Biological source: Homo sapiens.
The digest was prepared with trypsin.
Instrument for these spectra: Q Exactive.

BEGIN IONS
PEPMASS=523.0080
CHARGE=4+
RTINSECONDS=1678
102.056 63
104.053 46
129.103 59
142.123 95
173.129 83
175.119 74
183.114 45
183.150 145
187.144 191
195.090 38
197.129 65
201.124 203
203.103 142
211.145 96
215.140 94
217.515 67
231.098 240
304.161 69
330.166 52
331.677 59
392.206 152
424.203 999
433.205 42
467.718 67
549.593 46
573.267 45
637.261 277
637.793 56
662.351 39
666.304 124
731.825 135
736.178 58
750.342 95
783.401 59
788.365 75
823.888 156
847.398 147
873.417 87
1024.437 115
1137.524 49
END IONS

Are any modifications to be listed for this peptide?
Yes. On the peptide: carbamidomethylation on C12.

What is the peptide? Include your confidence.
ITEVALMGHLSC(+57.02)DTKEER
Probability correct: 0.99

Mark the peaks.
175.12 -> y1 +R | 304.16 -> y2 +E | 433.21 -> y3 +E | 662.35 -> y5 +TK | 331.68 -> y5^2 | 1024.44 -> y8 +SC(+57.02)D | 1137.52 -> y9 +L | 637.79 -> y10^2 +H | 666.30 -> y11^2 +G | 731.83 -> y12^2 +M | 788.37 -> y13^2 +L | 823.89 -> y14^2 +A | 549.59 -> y14^3 | 873.42 -> y15^2 +V | 215.14 -> b2 +IT | 197.13 -> b2-18 | 187.14 -> a2 | 330.17 -> internal-TEV | 102.06 -> imm(E) | 104.05 -> imm(M)

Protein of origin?
Apolipoprotein B-100 (APOB, P04114), residues 1101 to 1118.